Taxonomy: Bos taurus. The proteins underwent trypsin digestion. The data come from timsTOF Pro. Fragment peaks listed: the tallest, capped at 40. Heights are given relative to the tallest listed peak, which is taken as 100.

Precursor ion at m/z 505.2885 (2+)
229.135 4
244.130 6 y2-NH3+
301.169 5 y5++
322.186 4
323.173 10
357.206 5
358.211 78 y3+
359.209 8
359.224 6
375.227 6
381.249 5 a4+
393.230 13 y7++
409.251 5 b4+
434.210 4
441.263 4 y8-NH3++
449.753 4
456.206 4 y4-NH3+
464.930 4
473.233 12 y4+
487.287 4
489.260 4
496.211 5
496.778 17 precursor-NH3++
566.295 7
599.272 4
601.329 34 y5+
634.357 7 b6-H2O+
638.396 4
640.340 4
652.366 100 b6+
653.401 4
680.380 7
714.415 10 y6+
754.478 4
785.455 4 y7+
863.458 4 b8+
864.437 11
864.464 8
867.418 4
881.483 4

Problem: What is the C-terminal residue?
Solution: K (lysine).

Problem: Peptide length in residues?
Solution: 9 residues.

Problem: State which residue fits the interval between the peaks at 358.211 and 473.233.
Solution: That is a gap of 115.022, so it matches aspartate (D) (residue mass 115.027).

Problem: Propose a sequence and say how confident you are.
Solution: (pyro)-QLALKDPNK
Assignment confidence: 99%
Could also be: n/a